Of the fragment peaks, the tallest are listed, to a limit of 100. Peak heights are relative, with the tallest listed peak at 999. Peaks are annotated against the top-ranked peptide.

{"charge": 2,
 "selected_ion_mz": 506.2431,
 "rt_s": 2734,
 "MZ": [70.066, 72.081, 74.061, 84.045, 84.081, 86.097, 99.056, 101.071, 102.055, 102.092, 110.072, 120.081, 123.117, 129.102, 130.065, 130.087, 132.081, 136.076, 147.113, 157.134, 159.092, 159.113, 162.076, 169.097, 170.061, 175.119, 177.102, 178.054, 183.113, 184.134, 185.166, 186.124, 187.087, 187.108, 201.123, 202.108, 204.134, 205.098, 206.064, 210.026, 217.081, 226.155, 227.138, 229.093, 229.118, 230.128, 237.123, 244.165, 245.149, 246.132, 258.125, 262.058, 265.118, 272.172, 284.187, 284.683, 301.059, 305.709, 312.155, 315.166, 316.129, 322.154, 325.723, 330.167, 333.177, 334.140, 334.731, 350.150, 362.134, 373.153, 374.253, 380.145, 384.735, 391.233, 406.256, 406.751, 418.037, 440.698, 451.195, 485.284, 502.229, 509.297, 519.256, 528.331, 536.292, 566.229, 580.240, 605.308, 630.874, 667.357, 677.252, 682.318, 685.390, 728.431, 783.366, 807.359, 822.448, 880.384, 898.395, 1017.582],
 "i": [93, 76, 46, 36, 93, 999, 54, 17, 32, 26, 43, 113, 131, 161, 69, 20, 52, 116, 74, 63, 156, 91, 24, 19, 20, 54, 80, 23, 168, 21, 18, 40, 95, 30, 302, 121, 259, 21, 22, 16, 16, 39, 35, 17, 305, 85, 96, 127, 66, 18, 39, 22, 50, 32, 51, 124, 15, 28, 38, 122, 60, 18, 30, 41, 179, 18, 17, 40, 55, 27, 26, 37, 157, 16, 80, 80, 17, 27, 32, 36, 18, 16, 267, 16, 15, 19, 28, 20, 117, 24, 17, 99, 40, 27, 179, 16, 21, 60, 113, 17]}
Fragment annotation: y1+ at 147.11 | y2+ at 204.13 | y3+ at 333.18 | y4+ at 519.26 | y5+ at 682.32 | y6+ at 783.37 | y7+ at 898.40 | b2+ at 229.12 | b3+ at 330.17 | y1-H2O+ at 129.10 | y1-NH3+ at 130.09 | y2-H2O+ at 186.12 | y2-NH3+ at 187.11 | y3-H2O+ at 315.17 | y4-NH3+ at 502.23 | y7-H2O+ at 880.38 | y7-H2O++ at 440.70 | b3-H2O+ at 312.16 | a2+ at 201.12 | int(DT) at 217.08 | int(TY-CO) at 237.12 | int(TY) at 265.12 | int(WE) at 316.13 | int(YW-CO) at 322.15 | int(YW) at 350.15 | int(DTY-H2O) at 362.13 | int(WEG) at 373.15 | int(DTY) at 380.15 | int(TYW) at 451.20 | int(TYWE) at 580.24 | immonium T at 74.06 | immonium E-H2O at 84.05 | immonium K-NH3 at 84.08 | immonium L/I at 86.10 | immonium E at 102.06 | immonium Y at 136.08 | immonium W at 159.09
Putative IDs: {"LDTYWEGK": "99%"}
PTMs: none | Formula: C47H66N10O15 | Explained intensity: 58% | Backbone bonds with an ion: 7 of 7 | Protein: Uncharacterized protein (Esi_0121_0043, D8LDP4) | Cleavage: one end was not made by the enzyme

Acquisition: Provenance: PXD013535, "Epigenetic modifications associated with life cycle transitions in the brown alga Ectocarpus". The specimen is from Ectocarpus siliculosus. Digestion of the proteins employed trypsin. Data were collected with HCD fragmentation on Q Exactive HF-X.